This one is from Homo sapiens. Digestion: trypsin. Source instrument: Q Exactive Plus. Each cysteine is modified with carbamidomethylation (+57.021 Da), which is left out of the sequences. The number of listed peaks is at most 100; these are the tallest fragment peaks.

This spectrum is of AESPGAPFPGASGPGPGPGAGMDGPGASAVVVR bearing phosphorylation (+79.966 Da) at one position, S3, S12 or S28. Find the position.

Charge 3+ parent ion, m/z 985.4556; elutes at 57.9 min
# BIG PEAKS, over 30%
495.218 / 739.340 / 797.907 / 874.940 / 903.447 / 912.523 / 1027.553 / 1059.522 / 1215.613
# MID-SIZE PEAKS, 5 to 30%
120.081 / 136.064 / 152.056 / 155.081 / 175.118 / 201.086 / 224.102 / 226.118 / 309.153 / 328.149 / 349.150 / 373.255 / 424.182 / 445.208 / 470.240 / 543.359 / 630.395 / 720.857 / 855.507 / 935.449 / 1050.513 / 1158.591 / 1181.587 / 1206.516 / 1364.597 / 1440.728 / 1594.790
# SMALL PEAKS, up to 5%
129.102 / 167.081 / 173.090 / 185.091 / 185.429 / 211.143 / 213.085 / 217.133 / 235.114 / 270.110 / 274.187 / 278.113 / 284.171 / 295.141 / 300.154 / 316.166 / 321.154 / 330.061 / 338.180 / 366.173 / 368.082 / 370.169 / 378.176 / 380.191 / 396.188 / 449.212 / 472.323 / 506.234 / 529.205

The evidence from b3+ at 368.082, y25++ at 1059.522 and y27++ at 1181.587 fits S3 and not S12. Placement on S3 fits y20++ at 874.940, y10+ at 912.523 and y25++ at 1059.522; placement on S28 does not. Answer: S3 (AES(ph)PGAPFPGASGPGPGPGAGMDGPGASAVVVR).

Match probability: 0.99
Peaks accounted for: 175.118 [y1+]; 274.187 [y2+]; 373.255 [y3+]; 472.323 [y4+]; 543.359 [y5+]; 630.395 [y6+]; 855.507 [y9+]; 912.523 [y10+]; 1027.553 [y11+]; 1158.591 [y12+]; 1215.613 [y13+]; 1440.728 [y16+]; 720.857 [y16++]; 1594.790 [y18+]; 797.907 [y18++]; 874.940 [y20++]; 903.447 [y21++]; 1059.522 [y25++]; 1181.587 [y27++]; 201.086 [b2+]; 368.082 [b3+]; 1050.513 [y25-H2O++]; 270.110 [b3-H3PO4+]; 424.182 [b5-H3PO4+]; 495.218 [b6-H3PO4+]; 739.340 [b8-H3PO4+]; 173.090 [a2+]; 155.081 [internal PG]; 226.118 [internal PGA]; 309.153 [internal GPGP]; 316.166 [internal APF]; 370.169 [internal PGASG]; 380.191 [internal PGPGA]; 470.240 [internal PGAPF]; 529.205 [internal PGAGMD]; 120.081 [immonium F]